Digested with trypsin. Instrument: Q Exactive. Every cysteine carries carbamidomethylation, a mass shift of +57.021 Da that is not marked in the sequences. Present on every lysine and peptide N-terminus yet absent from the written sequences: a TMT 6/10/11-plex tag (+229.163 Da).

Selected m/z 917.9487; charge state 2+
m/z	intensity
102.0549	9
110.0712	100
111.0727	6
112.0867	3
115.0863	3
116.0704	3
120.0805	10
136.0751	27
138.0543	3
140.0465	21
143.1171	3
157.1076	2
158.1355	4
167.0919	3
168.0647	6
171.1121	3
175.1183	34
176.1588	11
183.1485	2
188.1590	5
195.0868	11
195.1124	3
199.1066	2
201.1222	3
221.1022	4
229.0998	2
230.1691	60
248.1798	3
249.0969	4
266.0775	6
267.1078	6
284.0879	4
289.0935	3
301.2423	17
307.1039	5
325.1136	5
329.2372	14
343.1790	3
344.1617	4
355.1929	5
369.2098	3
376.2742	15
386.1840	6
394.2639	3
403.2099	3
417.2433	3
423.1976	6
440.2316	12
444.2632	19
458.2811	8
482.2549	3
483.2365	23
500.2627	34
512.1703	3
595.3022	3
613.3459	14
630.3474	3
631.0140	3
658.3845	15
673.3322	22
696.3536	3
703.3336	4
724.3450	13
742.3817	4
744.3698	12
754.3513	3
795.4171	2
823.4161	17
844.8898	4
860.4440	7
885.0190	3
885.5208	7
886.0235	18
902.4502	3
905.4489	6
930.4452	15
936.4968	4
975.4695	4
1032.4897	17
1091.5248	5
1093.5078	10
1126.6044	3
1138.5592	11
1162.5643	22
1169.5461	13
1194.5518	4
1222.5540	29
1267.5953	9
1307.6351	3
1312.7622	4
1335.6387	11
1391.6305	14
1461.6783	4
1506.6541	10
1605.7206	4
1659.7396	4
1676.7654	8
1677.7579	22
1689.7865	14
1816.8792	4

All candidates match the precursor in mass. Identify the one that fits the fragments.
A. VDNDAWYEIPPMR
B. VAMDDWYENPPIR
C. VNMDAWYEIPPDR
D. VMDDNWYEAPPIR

A
Matched fragment ions of the b and y series: 18 for A, 3 for B, 3 for C and 3 for D.

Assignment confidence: 99%
Peak identities:
230.1691,tag ion
500.2627,y4
175.1183,y1
1222.5540,b8
136.0751,immonium Y
483.2365,y4-17
673.3322,b4
1162.5643,y9
444.2632,b2
301.2423,a1
930.4452,b6
613.3459,y5
1391.6305,y11
329.2372,b1
744.3698,b5
1335.6387,b9
1506.6541,y12
1093.5078,b7
102.0549,immonium E
386.1840,y3-17
905.4489,y7
1091.5248,y8
1194.5518,a8
742.3817,y6
902.4502,a6
1307.6351,a9
112.0867,immonium R-17
403.2099,y3
482.2549,y4-18
157.1076,y1-18